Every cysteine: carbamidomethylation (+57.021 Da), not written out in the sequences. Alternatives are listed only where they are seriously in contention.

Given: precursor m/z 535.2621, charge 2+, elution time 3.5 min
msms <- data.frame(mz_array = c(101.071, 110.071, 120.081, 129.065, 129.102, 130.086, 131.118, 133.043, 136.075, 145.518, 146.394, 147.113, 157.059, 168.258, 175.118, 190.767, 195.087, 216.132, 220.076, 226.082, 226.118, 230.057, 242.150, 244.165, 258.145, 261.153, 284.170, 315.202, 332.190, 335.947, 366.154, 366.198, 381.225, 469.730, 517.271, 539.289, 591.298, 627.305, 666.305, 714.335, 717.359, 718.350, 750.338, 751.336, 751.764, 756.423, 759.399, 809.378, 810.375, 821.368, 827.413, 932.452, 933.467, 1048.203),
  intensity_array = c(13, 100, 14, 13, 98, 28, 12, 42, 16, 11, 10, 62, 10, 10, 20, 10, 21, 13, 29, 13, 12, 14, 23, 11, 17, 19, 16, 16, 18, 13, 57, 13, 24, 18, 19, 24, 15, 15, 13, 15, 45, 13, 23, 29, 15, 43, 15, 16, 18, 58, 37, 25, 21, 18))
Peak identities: 110.071: Imm-H, 129.102: y1-H2O, 147.113: y1, 366.154: b4, 130.086: y1-NH3, 932.452: y9, 195.087: b2, 261.153: y2, 332.190: y3, 809.378: b8, 120.081: Imm-F, 101.071: Imm-Q
Ranked matches:
#1 HGGNPFQANK 99%
Modified residues: none
Calculated monoisotopic mass: 1068.5101 Da
Precursor mass error: -0.4 ppm
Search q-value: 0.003
Precursor neutral mass: 1068.510 Da
Order not fixed by the main ion series: G3-N4, P5-Q7

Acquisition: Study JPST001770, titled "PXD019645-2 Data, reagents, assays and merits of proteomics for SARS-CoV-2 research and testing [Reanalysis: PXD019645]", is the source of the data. The peptides come from proteins digested with trypsin. Instrument for these spectra: Orbitrap Fusion Lumos.